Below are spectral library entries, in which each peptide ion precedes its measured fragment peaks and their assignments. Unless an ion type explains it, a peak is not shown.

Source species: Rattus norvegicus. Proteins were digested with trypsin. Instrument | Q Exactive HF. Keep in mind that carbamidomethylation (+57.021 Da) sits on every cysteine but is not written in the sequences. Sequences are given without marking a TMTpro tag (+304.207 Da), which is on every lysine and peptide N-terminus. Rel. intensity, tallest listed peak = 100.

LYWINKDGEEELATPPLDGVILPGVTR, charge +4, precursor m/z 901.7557
155.081	1	internal PG
159.092	4	immonium W
173.092	1	internal AT
175.119	3	y1
183.149	3	internal PL-CO
195.113	1	internal PP
211.144	2	internal PL
241.082	1	internal EE-H2O
259.092	2	internal EE
305.214	2	tag ion
308.197	3	internal PPL
326.171	3	internal PLD
383.192	2	internal PLDG
390.304	1	a1
418.299	8	b1
423.224	9	internal PPLD
432.257	1	y4
480.245	4	internal PPLDG
482.261	2	internal PLDGV
512.283	3	y5-NH3
529.310	21	y5
579.314	5	internal PPLDGV
581.362	11	b2
595.345	1	internal PLDGVI
642.394	11	y6
662.384	1	internal NKD
739.448	2	a3
755.478	21	y7
767.442	17	b3
854.546	3	y8
880.526	7	b4
911.568	17	y9
1026.595	11	y10
1139.679	4	y11
1236.732	18	y12
1315.778	3	y13-H2O
1333.785	100	y13
1398.877	1	a6
1426.872	19	b6
1434.833	2	y14
1541.900	20	b7
1598.921	5	b8
1699.969	2	a9
1727.963	14	b9
1829.013	2	a10
1838.986	2	b10-H2O
1857.005	13	b10
1958.053	5	a11
1968.031	3	b11-H2O
1986.047	40	b11
2071.138	3	a12
2081.116	2	b12-H2O
2099.131	18	b12
2142.171	1	a13
2152.156	2	b13-H2O
2170.169	20	b13
2243.221	2	a14
2253.206	11	b14-H2O
2271.217	12	b14
2350.259	2	b15-H2O
Est. probability: 0.99

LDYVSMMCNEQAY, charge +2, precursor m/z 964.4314
136.076	34	immonium Y
182.081	19	y1
235.108	6	y2-H2O
305.215	23	tag ion
363.166	14	y3-H2O
372.151	9	internal NEQ
386.113	6	internal CNE-H2O
390.304	8	a1
404.124	23	internal CNE
418.299	31	b1
532.183	6	internal CNEQ
533.326	48	b2
535.164	10	internal MCNE
668.395	9	a3
696.389	70	b3
767.463	17	a4
795.458	95	b4
854.494	5	a5
864.479	89	b5-H2O
882.490	100	b5
985.536	15	a6
995.521	58	b6-H2O
1013.531	76	b6
1116.578	6	a7
1144.572	58	b7
1276.609	10	a8
1304.602	14	b8
1418.645	6	b9
1547.688	26	b10
Est. probability: 0.99